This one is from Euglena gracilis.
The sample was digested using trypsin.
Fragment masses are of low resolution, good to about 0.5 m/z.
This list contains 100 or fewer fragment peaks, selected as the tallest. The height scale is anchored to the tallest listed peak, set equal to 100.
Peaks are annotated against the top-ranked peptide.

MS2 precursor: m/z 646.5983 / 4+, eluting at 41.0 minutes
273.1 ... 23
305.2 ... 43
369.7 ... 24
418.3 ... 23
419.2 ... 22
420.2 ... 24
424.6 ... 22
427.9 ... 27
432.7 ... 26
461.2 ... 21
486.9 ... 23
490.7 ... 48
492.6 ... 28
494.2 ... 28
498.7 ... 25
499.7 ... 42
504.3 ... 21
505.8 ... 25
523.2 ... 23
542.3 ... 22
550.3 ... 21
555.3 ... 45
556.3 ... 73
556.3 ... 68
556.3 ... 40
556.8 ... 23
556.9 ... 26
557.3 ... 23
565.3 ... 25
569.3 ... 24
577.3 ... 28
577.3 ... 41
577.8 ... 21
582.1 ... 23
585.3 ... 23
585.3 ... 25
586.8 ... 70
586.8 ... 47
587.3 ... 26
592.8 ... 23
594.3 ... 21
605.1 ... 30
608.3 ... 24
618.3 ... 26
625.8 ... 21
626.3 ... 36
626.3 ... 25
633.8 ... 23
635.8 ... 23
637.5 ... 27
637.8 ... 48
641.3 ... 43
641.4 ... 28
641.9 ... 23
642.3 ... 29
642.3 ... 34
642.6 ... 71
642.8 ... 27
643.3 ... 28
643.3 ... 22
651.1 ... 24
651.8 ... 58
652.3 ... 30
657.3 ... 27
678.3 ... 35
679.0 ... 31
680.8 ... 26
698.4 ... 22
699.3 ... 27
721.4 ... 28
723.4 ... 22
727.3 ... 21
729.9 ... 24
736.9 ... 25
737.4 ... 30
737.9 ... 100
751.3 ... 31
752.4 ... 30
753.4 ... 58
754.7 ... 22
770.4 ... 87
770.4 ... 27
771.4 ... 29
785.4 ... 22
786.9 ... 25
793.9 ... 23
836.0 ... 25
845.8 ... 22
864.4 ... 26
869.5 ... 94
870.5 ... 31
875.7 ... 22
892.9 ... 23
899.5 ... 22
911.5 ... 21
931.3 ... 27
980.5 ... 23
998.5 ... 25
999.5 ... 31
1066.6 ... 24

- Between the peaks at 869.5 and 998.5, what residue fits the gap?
  Gap of 129.0 observed, consistent with residue mass 129.0 for glutamate (E).

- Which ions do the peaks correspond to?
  {"y3": 305.2, "y4": 418.3, "y9^2": 499.7, "b5": 542.3, "y5": 555.3, "y10^2": 556.3, "y12^2": 641.3, "b12^2": 651.8, "b6": 698.4, "b14^2": 736.9, "y7": 770.4, "b8-18": 864.4, "y8": 869.5, "y8 isotope": 870.5, "y9-18": 980.5, "y9": 998.5}

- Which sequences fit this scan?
  1. EIKNGRLAMSAMLGLEVQSHITGK (almost certain, 99%)

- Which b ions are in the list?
  b5, b6, b12 and b14.

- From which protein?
  Chloroplast light-harvesting complex I protein (Lhca5, A8HPC6), residues 136 to 159.